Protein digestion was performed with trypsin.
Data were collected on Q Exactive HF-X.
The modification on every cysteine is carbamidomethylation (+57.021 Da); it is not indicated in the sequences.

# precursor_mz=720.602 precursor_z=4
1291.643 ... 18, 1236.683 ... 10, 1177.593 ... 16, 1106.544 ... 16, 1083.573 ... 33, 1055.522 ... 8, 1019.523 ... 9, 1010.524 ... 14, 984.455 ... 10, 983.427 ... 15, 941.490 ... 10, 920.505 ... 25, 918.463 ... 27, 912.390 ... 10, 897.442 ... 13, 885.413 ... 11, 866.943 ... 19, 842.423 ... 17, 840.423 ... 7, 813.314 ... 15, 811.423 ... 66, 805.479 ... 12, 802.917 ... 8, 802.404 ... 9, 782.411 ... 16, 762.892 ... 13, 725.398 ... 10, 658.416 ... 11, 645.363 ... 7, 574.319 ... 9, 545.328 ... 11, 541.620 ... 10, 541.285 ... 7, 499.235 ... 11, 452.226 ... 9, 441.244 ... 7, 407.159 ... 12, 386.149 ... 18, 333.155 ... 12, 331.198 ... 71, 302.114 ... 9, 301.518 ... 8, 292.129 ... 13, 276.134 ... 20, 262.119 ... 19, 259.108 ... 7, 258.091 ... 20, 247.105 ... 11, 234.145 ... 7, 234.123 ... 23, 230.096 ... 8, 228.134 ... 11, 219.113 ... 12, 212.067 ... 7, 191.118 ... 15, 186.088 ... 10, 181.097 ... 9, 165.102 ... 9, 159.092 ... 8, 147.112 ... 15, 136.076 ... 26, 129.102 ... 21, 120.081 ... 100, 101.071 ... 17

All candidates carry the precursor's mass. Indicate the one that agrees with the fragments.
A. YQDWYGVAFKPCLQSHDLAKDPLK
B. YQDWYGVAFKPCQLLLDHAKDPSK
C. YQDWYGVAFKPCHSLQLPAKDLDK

Choice B, YQDWYGVAFKPCQLLLDHAKDPSK.

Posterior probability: 0.90
Fragment matches: imm. Q = 101.07, imm. F = 120.08, y(1)-H2O = 129.10, imm. Y = 136.08, y(1) = 147.11, imm. W = 159.09, internal AF-CO = 191.12, internal AF = 219.11, internal GVA = 228.13, internal PC-CO = 230.10, y(2) = 234.15, internal PC = 258.09, b(2) = 292.13, internal DW = 302.11, y(3) = 331.20, internal PCQ = 386.15, b(3) = 407.16, internal DHAK = 452.23, internal PCQL = 499.24, y(14) 3+ = 541.29, y(14) 3+ iso1 = 541.62, y(5) = 574.32, y(6) = 645.36, internal PCQLLL = 725.40, y(13) 2+ = 762.89, y(7) = 782.41, y(14)-H2O 2+ = 802.40, y(14)-NH3 2+ = 802.92, y(14) 2+ = 811.42, b(6) = 813.31, y(15)-NH3 2+ = 866.94, y(8) = 897.44, b(7) = 912.39, b(8) = 983.43, y(9) = 1010.52, y(11) = 1236.68